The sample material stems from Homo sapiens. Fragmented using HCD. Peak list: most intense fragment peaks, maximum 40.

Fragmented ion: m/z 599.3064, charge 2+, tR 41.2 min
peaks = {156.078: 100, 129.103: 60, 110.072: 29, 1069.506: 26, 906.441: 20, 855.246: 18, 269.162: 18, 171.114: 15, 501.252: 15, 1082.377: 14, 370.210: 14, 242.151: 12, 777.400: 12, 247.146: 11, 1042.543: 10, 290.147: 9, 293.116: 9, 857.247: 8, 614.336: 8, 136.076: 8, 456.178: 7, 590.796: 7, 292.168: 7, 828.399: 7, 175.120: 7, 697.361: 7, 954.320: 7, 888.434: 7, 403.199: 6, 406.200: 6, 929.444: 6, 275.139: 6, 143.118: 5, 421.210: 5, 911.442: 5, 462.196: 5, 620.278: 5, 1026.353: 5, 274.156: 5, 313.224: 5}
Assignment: KYEYLMTLH (very strong)
Chemical formula: C56H84N12O15S; Calculated monoisotopic mass: 1196.5900 Da; Share of listed intensity explained: 63%; Cleavages seen: 8 of 8; Species: Homo sapiens; Precursor neutral mass: 1196.598 Da; Stretches of unproven order: none
Annotation:
H immonium	110.072
Y immonium	136.076
y(1)	156.078
y(2)	269.162
b(2)-H2O	274.156
b(2)-NH3	275.139
b(2)	292.168
int. YE	293.116
y(3)	370.210
b(3)-H2O	403.199
int. EYL	406.200
b(3)	421.210
int. YEY	456.178
y(4)	501.252
prec-NH3^2	590.796
y(5)	614.336
b(5)	697.361
y(6)	777.400
b(6)	828.399
y(7)-H2O	888.434
y(7)	906.441
b(7)-H2O	911.442
b(7)	929.444
y(8)	1069.506